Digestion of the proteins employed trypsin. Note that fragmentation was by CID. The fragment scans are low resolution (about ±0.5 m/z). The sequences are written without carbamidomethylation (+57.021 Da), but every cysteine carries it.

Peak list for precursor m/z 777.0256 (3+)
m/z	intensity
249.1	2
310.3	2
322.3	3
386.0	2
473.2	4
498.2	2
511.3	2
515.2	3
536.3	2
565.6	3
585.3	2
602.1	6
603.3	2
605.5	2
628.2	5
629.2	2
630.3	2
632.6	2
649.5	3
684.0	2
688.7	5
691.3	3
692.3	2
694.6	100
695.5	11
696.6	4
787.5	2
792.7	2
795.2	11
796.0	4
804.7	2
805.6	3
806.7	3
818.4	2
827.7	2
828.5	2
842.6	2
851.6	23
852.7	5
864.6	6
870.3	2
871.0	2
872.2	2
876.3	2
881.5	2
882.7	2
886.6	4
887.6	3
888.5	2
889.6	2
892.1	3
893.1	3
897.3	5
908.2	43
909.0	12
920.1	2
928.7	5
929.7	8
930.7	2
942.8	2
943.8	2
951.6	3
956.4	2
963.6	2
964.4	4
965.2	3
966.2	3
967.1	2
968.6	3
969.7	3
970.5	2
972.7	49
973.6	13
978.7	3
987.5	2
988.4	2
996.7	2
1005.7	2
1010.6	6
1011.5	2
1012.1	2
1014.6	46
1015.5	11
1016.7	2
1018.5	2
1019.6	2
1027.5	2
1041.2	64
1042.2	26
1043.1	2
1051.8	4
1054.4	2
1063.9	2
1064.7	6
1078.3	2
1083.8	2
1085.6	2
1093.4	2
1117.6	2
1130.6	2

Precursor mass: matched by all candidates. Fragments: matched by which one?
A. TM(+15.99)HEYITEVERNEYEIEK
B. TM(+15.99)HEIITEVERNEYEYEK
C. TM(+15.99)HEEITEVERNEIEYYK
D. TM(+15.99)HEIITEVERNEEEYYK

D.

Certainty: 0.99
Fragment ions: 386.0 is b3; 473.2 is y3; 515.2 is b4; 602.1 is y4; 628.2 is b5; 629.2 is b5 M+1; 630.3 is y9++; 694.6 is y16+++; 795.2 is y12++; 851.6 is y13++; 908.2 is y14++; 972.7 is y15++; 1041.2 is y16++; 1130.6 is y8